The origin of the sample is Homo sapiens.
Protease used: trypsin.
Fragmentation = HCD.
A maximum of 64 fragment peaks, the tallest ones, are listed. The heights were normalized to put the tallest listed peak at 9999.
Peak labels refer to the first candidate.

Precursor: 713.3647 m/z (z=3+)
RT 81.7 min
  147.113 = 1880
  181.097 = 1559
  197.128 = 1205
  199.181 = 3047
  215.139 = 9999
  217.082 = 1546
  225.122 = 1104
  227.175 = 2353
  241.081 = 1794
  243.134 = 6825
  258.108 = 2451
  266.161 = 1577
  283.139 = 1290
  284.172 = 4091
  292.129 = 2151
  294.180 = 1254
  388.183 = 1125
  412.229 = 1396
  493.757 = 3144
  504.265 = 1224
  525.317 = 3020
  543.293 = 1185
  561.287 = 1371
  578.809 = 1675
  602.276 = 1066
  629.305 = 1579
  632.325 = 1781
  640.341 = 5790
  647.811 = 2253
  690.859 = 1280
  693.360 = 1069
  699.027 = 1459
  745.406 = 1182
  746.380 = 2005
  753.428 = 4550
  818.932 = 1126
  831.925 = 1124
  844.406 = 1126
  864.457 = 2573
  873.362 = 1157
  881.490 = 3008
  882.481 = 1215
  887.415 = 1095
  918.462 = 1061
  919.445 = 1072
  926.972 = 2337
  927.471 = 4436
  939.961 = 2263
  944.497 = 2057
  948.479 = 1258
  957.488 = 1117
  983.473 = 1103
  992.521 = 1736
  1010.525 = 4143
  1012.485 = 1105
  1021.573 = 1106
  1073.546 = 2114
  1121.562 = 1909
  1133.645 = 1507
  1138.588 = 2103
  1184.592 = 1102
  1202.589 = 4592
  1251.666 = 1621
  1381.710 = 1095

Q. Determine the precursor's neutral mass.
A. The expression (m/z − 1.00728) × 3 evaluates to 2137.072 Da.

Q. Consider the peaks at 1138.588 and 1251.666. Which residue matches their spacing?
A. A difference of 113.078 is observed; it matches leucine or isoleucine (L/I), residue mass 113.084.

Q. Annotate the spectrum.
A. y1+ +K at 147.113; y2+ +H at 284.172; y3+ +Q at 412.229; y4+ +L at 525.317; y5+ +D at 640.341; y6+ +L at 753.428; y7+ +Q at 881.490; y8+ +E at 1010.525; y9+ +Q at 1138.588; y10+ +L at 1251.666; y11++ +E at 690.859; y13++ +KQ at 818.932; y15++ +SE at 926.972; b7+ at 887.415; b10++ +LQE at 629.305; y2-H2O+ at 266.161; y7-NH3+ at 864.457; y8-H2O+ at 992.521; y9-NH3+ at 1121.562; y9-NH3++ at 561.287; y12-NH3++ at 746.380; y15-NH3++ at 918.462; b8-NH3+ at 983.473; b15-NH3++ at 919.445; y15++ iso1 at 927.471

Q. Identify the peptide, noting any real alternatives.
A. (carb)-LESEKQELQEQLDLQHK
How sure: very high, 99%